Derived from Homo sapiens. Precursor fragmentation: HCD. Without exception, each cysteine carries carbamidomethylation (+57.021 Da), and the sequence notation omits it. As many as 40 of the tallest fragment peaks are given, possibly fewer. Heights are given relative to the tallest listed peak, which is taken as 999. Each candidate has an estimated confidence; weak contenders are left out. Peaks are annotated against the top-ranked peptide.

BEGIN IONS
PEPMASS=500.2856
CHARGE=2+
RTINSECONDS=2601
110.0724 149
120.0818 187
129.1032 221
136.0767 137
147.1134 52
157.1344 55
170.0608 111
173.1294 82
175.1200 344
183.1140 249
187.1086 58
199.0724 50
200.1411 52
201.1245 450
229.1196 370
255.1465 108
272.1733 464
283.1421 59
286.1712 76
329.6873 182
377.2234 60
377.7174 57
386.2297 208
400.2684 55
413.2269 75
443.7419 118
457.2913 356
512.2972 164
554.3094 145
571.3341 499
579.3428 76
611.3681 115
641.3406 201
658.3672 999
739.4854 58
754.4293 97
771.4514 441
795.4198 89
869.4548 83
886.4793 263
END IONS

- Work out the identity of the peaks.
  175.12 [y1] | 272.17 [y2] | 400.27 [y3] | 457.29 [y4] | 571.33 [y5] | 286.17 [y5²⁺] | 658.37 [y6] | 329.69 [y6²⁺] | 771.45 [y7] | 386.23 [y7²⁺] | 886.48 [y8] | 443.74 [y8²⁺] | 229.12 [b2] | 413.23 [b8²⁺] | 255.15 [y2-NH3] | 554.31 [y5-NH3] | 641.34 [y6-NH3] | 754.43 [y7-NH3] | 377.22 [y7-H2O²⁺] | 377.72 [y7-NH3²⁺] | 869.45 [y8-NH3] | 201.12 [a2]

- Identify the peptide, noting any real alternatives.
  LDLSNGKPR
Chance of being right: 99%

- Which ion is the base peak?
  The ion observed at m/z 658.3672 is y6. It represents the last 6 residues (SNGKPR), charge 1+.